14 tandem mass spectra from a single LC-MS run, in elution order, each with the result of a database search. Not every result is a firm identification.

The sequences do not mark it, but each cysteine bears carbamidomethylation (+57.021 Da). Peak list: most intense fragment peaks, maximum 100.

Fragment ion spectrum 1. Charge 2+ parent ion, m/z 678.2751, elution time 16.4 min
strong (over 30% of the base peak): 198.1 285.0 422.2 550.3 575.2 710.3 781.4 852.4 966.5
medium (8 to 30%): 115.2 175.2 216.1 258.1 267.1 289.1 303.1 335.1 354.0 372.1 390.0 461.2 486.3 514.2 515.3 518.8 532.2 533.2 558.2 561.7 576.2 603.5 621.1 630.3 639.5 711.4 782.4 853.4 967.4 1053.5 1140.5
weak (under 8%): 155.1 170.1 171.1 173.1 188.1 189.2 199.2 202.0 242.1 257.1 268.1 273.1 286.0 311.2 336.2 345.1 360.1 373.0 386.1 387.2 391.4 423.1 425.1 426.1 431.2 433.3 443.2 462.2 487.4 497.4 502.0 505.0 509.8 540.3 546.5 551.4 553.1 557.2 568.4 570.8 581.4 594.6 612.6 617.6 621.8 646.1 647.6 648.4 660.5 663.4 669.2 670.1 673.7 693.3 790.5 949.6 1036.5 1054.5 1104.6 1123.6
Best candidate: [+43.0058]-ATSSNAACQSCR
Conf.: 0.85
Competing matches: anything else [0.15]
Molecular formula: C48H82N20O22S2 | Calculated mass: 1354.5354 Da | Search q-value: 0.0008 | From protein: Uncharacterized protein (BK022_23385, A0A1S1P0S4) | Species: Methylorubrum extorquens | Stretches of unproven order: none
Annotation: b1 at 115.2; y1 at 175.2; a2 at 188.1; b2-H2O at 198.1; b2 at 216.1; b3 at 303.1; y2 at 335.1; b4-H2O at 372.1; b4-H2O isotope at 373.0; y3 at 422.2; y3 isotope at 423.1; b5-H2O at 486.3; b5-H2O isotope at 487.4; y4-H2O at 532.2; y4 at 550.3; y4 isotope at 551.4; b6-H2O at 557.2; b6-NH3 at 558.2; y10-H2O 2+ at 561.7; y10 2+ at 570.8; b6 at 575.2; b6 isotope at 576.2; y5-NH3 at 693.3; y5 at 710.3; y5 isotope at 711.4; y6 at 781.4; y6 isotope at 782.4; y7 at 852.4; y7 isotope at 853.4; y8 at 966.5; y8 isotope at 967.4; y9-NH3 at 1036.5; y9 at 1053.5; y9 isotope at 1054.5; y10-NH3 at 1123.6; y10 at 1140.5

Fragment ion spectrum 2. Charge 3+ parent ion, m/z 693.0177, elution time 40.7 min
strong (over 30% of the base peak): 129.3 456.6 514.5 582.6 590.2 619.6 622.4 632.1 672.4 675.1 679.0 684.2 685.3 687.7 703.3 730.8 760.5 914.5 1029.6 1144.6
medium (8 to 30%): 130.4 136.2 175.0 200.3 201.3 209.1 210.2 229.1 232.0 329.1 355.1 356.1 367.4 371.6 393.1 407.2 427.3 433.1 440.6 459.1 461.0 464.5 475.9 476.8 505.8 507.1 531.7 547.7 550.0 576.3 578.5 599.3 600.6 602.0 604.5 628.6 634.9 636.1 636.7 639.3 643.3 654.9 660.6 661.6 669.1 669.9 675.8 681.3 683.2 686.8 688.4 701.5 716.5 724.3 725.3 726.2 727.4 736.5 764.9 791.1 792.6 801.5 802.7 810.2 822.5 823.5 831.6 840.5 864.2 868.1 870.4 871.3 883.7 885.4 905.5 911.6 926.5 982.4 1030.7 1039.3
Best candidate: RGFN[+0.9840]NIHAHDLNEVNLGR
Conf.: 0.55
Competing matches: RGFNN[+0.9840]IHAHDLNEVNLGR [0.40]
From protein: Large ribosomal subunit protein uL15 (rplO, A9W4S1) | Species: Methylorubrum extorquens
Annotation for the leading candidate: y1 at 175.0; y2 at 232.0; b8 2+ at 456.6; b10 2+ at 582.6; b5 at 590.2; y11 2+ at 619.6; b6 at 703.3; b13 2+ at 760.5; y7 or y14 2+ at 801.5; y8 at 914.5; y9 at 1029.6; y9 isotope at 1030.7

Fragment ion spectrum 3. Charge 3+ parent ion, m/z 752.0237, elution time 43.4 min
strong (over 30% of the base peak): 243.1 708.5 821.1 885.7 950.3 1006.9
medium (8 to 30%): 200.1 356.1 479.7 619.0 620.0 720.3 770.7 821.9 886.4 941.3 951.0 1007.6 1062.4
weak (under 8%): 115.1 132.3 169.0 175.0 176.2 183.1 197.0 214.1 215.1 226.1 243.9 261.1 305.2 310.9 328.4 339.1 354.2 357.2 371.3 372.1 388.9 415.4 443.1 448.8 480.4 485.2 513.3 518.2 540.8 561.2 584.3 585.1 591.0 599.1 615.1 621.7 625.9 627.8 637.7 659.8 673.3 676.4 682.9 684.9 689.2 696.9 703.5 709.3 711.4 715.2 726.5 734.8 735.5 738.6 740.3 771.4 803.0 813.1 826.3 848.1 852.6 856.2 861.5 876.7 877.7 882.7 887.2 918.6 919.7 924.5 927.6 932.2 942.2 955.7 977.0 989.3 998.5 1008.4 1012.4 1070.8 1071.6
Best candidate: [+43.0058]-AQIEETTSDYDREKLQER
Conf.: 0.85
Competing matches: anything else [0.15]
Molecular formula: C92H148N28O38 | Calculated mass: 2253.0509 Da | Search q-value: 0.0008 | Stretches of unproven order: S8-D9, Y10-D11, R12-R18
Annotation: b1 at 115.1; b2 at 243.1; b3 at 356.1; b3 isotope at 357.2; y7 2+ at 479.7; b4 at 485.2; y9 2+ at 619.0; b6 at 715.2; y11 2+ at 720.3; y12 2+ at 770.7; y13 2+ at 821.1; y14 2+ at 885.7; y15 2+ at 950.3; y16 2+ at 1006.9

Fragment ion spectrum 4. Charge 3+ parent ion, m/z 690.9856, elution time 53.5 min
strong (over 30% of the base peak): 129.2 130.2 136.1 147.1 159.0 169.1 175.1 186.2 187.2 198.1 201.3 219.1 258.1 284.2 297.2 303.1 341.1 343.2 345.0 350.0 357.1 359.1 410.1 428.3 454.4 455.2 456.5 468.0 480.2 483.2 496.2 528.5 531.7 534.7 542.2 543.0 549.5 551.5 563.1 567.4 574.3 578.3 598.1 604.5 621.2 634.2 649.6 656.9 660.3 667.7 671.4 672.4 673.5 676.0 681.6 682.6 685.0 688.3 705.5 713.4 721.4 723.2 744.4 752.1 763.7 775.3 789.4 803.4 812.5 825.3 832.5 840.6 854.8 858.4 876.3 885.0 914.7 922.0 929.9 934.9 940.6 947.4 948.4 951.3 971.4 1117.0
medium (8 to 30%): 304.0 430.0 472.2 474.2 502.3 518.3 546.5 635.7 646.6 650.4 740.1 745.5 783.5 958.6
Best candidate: [+43.0058]-SLTSHGFNAAALHGDMDQR
Conf.: 0.80
Competing matches: anything else [0.20]
Annotation: y1 at 175.1; y2 at 303.1; b3 at 345.0; y7 2+ at 430.0; b13 2+ at 676.0; y6 at 721.4; y13 2+ at 723.2; y14 2+ at 752.1; y7 at 858.4; b17 2+ at 885.0; y17 2+ at 914.7; b9 at 958.6; y8 at 971.4

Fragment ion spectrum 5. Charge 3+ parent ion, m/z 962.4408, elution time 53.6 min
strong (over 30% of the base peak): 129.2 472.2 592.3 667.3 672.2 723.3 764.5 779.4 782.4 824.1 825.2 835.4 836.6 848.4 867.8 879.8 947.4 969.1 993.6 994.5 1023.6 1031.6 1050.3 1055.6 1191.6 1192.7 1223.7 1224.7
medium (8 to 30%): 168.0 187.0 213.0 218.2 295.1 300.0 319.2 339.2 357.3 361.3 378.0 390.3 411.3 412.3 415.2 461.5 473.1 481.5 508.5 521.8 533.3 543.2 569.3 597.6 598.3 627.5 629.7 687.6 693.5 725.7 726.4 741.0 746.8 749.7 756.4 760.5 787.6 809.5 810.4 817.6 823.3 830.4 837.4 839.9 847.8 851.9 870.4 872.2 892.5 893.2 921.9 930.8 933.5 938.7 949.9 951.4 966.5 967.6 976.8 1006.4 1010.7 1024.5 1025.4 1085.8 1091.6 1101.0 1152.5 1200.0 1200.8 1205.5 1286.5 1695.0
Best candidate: unassigned

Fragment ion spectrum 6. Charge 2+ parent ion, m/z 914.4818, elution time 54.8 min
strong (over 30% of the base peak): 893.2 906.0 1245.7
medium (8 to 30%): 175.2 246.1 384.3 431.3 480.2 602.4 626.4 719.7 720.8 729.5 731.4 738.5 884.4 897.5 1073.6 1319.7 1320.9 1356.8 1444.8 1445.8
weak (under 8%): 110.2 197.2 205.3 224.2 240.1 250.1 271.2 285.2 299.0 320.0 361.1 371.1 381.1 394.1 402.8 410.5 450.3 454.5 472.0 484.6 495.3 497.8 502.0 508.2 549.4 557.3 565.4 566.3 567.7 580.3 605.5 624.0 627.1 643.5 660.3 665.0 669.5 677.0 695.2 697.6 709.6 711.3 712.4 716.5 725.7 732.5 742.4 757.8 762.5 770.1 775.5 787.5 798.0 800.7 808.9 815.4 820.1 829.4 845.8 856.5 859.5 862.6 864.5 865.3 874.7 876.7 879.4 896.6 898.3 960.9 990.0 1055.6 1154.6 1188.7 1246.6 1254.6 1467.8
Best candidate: K[+43.0058]LVAQGDLTQEQLDAR
Conf.: 0.70
Competing matches: [+43.0058]-KLVAQGDLTQEQLDAR [0.15]; anything else [0.15]
Annotation for the leading candidate: y1 at 175.2; y2 at 246.1; b2 at 285.2; b3 at 384.3; b5-H2O at 565.4; y5 at 602.4; y6 at 731.4; y6 isotope at 732.5; b7-NH3 at 738.5; y7 at 859.5; y9-H2O at 1055.6; y9 at 1073.6; y10 at 1188.7; y11 at 1245.7; y11 isotope at 1246.6; y12-NH3 at 1356.8; y13 at 1444.8; y13 isotope at 1445.8; b13 at 1467.8

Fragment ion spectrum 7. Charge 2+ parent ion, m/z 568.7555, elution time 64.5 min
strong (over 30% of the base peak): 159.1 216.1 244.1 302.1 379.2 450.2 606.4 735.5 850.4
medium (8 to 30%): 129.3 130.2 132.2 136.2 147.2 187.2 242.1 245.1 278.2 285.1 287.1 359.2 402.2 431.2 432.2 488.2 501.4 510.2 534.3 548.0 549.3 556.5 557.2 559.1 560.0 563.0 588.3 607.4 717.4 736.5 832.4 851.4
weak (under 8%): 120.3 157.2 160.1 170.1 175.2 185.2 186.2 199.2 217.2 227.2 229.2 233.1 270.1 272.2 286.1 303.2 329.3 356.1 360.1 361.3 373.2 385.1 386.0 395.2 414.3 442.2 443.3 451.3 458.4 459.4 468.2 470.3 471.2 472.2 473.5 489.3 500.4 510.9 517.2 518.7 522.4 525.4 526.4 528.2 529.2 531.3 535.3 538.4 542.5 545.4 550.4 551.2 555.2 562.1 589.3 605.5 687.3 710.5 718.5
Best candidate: [+43.0058]-GWDEGVATMK
Conf.: 0.85
Competing matches: anything else [0.15]
Molecular formula: C48H73N13O17S | Calculated mass: 1135.4968 Da | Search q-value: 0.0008 | From protein: Peptidyl-prolyl cis-trans isomerase (Mchl_5109, B7KU82) | Species: Methylorubrum extorquens | Stretches of unproven order: G1-W2
Annotation: y1 at 147.2; W immonium at 159.1; y2 at 278.2; b2 at 287.1; y3 at 379.2; b3 at 402.2; y4-H2O at 432.2; y4 at 450.2; y4 isotope at 451.3; y5 at 549.3; y5 isotope at 550.4; prec-H2O 2+ at 560.0; b5 at 588.3; y6 at 606.4; y6 isotope at 607.4; b6 at 687.3; y7-H2O at 717.4; y7-H2O isotope at 718.5; y7 at 735.5; y7 isotope at 736.5; y8-H2O at 832.4; y8 at 850.4; y8 isotope at 851.4

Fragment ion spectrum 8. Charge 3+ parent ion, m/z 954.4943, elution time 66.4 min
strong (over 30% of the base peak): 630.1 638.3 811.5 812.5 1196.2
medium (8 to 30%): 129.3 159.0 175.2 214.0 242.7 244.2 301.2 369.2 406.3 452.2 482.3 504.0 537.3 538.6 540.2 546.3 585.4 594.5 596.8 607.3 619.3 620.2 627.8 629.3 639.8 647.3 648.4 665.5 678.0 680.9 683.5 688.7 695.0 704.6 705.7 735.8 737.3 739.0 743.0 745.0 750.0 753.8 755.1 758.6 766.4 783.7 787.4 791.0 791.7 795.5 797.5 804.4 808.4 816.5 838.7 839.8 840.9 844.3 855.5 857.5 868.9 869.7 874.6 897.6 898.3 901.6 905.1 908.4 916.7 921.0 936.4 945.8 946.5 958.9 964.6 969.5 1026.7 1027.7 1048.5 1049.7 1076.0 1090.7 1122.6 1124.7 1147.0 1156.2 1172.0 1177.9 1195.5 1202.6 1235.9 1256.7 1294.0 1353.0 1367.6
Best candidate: ELGYRDNATTTALVLESGSAPPASVVNK selected as M+1
Conf.: 0.40
Competing matches: anything else [0.60]
Annotation: y5 at 546.3; b5 at 619.3; b12-H2O 2+ at 638.3; b12 2+ at 647.3; y8 at 811.5; y8 isotope at 812.5; b16 2+ at 874.6; y19 2+ at 921.0; b18 2+ at 946.5; y10 at 969.5; y11 at 1026.7; b22 2+ at 1122.6

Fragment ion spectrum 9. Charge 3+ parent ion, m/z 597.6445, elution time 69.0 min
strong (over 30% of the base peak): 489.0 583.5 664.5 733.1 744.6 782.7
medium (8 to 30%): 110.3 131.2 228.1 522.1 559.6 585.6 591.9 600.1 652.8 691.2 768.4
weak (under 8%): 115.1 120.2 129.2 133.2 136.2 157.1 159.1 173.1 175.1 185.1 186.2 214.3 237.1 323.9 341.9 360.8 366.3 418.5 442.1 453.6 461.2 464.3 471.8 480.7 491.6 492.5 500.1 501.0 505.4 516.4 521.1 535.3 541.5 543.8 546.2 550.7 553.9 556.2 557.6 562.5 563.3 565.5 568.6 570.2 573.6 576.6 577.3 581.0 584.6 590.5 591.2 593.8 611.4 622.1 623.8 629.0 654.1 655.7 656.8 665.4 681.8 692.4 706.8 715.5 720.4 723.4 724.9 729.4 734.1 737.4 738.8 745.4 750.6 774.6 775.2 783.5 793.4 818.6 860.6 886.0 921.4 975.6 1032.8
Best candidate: [+43.0058]-ALVHESIYDRFIER
Conf.: 0.70
Competing matches: anything else [0.30]
Annotation: H immonium at 110.3; b1 at 115.1; F immonium at 120.2; y1 at 175.1; b2 at 228.1; b4 at 464.3; y11 3+ at 489.0; y12 3+ at 522.1; prec-H2O 3+ at 591.9; y9 2+ at 600.1; y10 2+ at 664.5; y5 at 720.4; y11 2+ at 733.1; b12 2+ at 744.6; y12 2+ at 782.7; b7 at 793.4

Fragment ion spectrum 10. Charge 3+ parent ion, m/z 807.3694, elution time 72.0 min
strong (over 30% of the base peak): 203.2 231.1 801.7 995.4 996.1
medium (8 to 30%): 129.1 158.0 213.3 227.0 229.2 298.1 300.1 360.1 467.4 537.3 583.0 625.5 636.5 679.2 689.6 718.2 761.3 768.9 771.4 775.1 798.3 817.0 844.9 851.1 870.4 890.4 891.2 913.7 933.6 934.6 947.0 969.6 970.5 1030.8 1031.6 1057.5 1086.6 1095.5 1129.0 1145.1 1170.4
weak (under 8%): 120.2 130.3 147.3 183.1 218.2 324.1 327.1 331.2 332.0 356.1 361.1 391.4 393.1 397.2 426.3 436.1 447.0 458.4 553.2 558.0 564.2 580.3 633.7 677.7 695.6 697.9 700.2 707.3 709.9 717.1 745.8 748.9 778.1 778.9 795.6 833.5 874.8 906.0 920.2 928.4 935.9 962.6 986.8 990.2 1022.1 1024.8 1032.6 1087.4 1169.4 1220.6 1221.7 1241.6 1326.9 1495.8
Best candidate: MVEAPIFHCN[+0.9840]GDDPEAVTFAAK
Conf.: 0.90
Molecular formula: C106H158N26O35S2 | Calculated mass: 2419.0824 Da | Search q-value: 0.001 | Stretches of unproven order: C9-N10, G11-D13, P14-A16, T18-A20
Annotation: F immonium at 120.2; y1-H2O at 129.1; y1 at 147.3; a2 at 203.2; b2-H2O at 213.3; y2 at 218.2; b2 at 231.1; b3 at 360.1; b3 isotope at 361.1; y9 2+ at 467.4; y5 at 537.3; y6 at 636.5; prec-H2O 3+ at 801.7; y15 2+ at 817.0; y16 2+ at 890.4; y9 at 933.6; y9 isotope at 934.6; y17 2+ at 947.0; y18 2+ at 995.4; y19 2+ at 1030.8; b19-H2O 2+ or a9 at 1057.5; y20-H2O 2+ at 1086.6; y20 2+ at 1095.5; b21-NH3 2+ or b21-H2O 2+ at 1129.0; y21 2+ at 1145.1; y12 at 1220.6; y12 isotope at 1221.7; y14 at 1495.8

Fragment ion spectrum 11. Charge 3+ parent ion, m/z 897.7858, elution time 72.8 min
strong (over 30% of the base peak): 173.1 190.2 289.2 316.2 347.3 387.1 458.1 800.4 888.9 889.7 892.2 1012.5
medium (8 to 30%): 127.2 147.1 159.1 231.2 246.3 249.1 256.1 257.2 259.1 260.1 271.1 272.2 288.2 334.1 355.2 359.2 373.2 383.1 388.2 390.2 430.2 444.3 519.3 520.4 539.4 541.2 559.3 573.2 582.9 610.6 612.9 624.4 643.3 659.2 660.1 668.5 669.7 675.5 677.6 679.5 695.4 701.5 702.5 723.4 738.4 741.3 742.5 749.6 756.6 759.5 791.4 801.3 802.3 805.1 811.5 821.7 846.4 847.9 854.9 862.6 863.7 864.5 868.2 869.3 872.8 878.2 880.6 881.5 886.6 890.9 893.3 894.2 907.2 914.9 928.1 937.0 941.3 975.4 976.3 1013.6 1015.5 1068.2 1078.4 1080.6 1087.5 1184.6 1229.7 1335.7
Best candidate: EFGAATTVSWPVGQGGK[+43.0058]GNEGVTATVK
Conf.: 0.25
Competing matches: EFGAATTVSWPVGQGGKGNEGVTATVK[+43.0058] [0.10]; anything else [0.65]
Annotation for the leading candidate: y1 at 147.1; W immonium at 159.1; y2 at 246.3; a2 at 249.1; b2-H2O at 259.1; b6 2+ at 289.2; b3-H2O at 316.2; b3 at 334.1; y3 at 347.3; b4-H2O at 387.1; b4-H2O isotope at 388.2; y5 at 519.3; b6-H2O at 559.3; y7 at 675.5; y15 2+ at 723.4; b8-H2O at 759.5; y17 2+ at 821.7; b9-H2O at 846.4; b9 at 864.5; y10 at 975.4; y10 isotope at 976.3

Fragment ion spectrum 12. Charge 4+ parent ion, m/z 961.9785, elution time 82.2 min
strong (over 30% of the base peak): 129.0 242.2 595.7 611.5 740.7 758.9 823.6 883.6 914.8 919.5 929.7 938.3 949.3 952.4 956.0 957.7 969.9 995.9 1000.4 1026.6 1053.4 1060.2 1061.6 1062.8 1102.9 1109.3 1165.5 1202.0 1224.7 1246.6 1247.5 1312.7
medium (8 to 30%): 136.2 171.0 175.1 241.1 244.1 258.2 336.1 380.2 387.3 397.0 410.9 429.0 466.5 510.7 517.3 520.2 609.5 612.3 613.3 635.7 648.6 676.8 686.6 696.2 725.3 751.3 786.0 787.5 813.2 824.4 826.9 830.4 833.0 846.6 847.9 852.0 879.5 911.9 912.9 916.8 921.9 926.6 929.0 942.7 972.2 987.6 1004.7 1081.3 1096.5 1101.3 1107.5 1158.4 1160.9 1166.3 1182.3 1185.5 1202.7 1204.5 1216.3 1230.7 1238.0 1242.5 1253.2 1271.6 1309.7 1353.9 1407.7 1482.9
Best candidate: KIYDGAQADAPTFHGALADADYAEKYPEIVTAYLR selected as M+1
Conf.: 0.85
Competing matches: anything else [0.15]
Molecular formula: C175H259N43O55 | Calculated mass: 3842.8792 Da | Stretches of unproven order: K1-I2, Y3-D4, G5-A10, P11-H14, G15-A16, L17-A18, A20-A23, P27-L34
Annotation: Y immonium at 136.2; y1 at 175.1; b2 at 242.2; b3-H2O at 387.3; b10 2+ at 517.3; b4 at 520.2; b19 3+ or b6 at 648.6; b8-NH3 at 830.4; b18 2+ at 914.8; b19 2+ at 972.2; y9 at 1061.6; y9 isotope at 1062.8; y19 2+ at 1101.3; y31 3+ at 1109.3; y21 2+ at 1165.5; b23 2+ at 1182.3; y33 3+ at 1202.0; y10 at 1224.7; b24 2+ at 1246.6

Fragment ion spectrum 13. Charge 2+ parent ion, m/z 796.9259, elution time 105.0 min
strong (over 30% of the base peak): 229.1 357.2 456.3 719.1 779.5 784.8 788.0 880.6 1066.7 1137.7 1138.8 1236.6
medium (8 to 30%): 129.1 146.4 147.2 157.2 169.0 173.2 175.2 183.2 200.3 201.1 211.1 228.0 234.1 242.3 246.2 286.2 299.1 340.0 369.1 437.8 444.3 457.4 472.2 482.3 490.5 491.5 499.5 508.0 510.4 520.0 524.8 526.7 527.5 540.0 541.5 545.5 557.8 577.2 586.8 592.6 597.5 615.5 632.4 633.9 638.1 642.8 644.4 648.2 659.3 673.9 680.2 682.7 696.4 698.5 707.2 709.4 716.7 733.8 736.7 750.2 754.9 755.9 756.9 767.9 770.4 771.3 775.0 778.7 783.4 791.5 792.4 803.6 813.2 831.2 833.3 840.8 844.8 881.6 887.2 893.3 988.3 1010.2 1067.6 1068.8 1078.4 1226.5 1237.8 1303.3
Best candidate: N[+0.9840]LQVAWTFSTGVLR
Conf.: 0.70
Competing matches: NLQ[+0.9840]VAWTFSTGVLR [0.25]
Annotation for the leading candidate: y1 at 175.2; a2 at 201.1; b2-H2O at 211.1; b2 at 229.1; b3 at 357.2; y4 at 444.3; b4 at 456.3; b4 isotope at 457.4; y5 at 545.5; y6 at 632.4; b6-NH3 at 696.4; y7 at 779.5; prec-H2O 2+ at 788.0; y8 at 880.6; y8 isotope at 881.6; y9 at 1066.7; y9 isotope at 1067.6; y10 at 1137.7; y10 isotope at 1138.8; y11 at 1236.6; y11 isotope at 1237.8

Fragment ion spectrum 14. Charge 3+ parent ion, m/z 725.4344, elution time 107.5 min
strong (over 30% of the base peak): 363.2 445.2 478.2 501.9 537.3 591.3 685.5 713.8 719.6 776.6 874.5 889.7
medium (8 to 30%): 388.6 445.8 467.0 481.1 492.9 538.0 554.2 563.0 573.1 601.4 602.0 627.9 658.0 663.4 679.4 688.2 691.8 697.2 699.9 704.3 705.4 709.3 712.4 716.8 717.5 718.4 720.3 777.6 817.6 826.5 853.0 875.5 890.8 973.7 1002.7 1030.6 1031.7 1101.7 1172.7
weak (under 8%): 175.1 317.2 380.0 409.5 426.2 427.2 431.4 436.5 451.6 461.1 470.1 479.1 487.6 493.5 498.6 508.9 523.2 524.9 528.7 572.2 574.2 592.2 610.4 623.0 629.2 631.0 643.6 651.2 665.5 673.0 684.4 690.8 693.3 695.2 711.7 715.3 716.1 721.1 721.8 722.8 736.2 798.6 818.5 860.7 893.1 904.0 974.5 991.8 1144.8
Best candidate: RNPVPVLLIAAGVGLLLN[+0.9840]GMR
Conf.: 0.99
Molecular formula: C98H172N28O25S | Calculated mass: 2173.2769 Da | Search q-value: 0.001 | From protein: DUF3618 domain-containing protein (BK022_06145, A0A1S1PBI9) | Species: Methylorubrum extorquens | Stretches of unproven order: R1-P3, V4-V6, G19-M20
Annotation: y1 at 175.1; y3 at 363.2; b8 2+ at 445.2; y4 at 478.2; y4 isotope at 479.1; b9 2+ at 501.9; b10 2+ at 537.3; b11 2+ at 573.1; y5 at 591.3; y5 isotope at 592.2; b12 2+ at 601.4; y13 2+ at 643.6; b13 2+ at 651.2; b6 at 663.4; b14 2+ at 679.4; y14 2+ at 699.9; y6 at 704.3; prec-H2O 3+ at 719.6; b15 2+ at 736.2; b7 at 776.6; b7 isotope at 777.6; y7 at 817.6; y7 isotope at 818.5; y8 at 874.5; y8 isotope at 875.5; b8 at 889.7; b8 isotope at 890.8; y18 2+ at 904.0; y9 at 973.7; y9 isotope at 974.5; b9 at 1002.7; y10 at 1030.6; y10 isotope at 1031.7; y11 at 1101.7; b11 at 1144.8; y12 at 1172.7

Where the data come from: The sample comes from Methylorubrum extorquens PA1. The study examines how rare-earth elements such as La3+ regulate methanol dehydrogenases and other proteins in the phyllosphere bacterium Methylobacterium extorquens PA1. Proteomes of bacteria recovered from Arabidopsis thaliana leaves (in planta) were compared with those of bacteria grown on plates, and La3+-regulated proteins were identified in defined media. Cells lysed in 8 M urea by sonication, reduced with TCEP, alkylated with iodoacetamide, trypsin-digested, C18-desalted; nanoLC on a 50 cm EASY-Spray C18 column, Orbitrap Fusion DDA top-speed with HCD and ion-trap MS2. The sample: strain: PA1; material: bacterial cells; setting: in planta (Arabidopsis thaliana phyllosphere). Digestion enzyme: trypsin. Data were collected with HCD fragmentation on Orbitrap Fusion. The fragment scans are low resolution (about ±0.5 m/z).